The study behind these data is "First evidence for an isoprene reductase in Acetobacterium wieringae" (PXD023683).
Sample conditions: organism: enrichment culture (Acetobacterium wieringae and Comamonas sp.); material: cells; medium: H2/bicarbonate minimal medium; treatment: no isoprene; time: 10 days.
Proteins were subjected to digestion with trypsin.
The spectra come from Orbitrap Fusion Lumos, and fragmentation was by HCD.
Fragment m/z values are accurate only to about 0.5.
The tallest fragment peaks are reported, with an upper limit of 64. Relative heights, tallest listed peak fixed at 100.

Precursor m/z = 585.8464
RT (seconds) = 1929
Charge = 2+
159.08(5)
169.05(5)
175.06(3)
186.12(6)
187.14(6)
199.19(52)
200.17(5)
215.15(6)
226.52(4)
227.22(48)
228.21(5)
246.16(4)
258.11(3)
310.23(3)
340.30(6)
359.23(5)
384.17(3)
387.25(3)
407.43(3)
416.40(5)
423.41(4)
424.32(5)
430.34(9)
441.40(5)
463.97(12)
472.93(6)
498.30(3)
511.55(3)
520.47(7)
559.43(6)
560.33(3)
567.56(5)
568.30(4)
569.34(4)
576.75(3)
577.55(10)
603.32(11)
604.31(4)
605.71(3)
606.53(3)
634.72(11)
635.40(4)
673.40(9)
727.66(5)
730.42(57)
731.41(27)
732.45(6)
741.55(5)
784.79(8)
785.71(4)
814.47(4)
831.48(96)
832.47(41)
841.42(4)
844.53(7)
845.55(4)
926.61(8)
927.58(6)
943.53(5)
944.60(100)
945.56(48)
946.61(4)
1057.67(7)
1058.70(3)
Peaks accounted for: 175.06 y1, 246.16 y2, 359.23 y3, 430.34 y4, 559.43 y5, 673.40 y6, 730.42 y7, 831.48 y8, 944.60 y9, 1057.67 y10, 227.22 b2, 340.30 b3, 441.40 b4, 498.30 b5, 741.55 b7, 814.47 y8-NH3, 926.61 y9-H2O, 463.97 y9-H2O²⁺, 423.41 b4-H2O, 199.19 a2, 560.33 y5 13C, 731.41 y7 13C, 832.47 y8 13C, 945.56 y9 13C, 1058.70 y10 13C
Potential peptides:
- LLLTGNEAIAR - 99%
Mods: none; Molecular formula: C51H91N15O16; Monoisotopic mass: 1169.6768 Da; Precursor error: +1.2 ppm; Backbone bonds with an ion: 10 of 10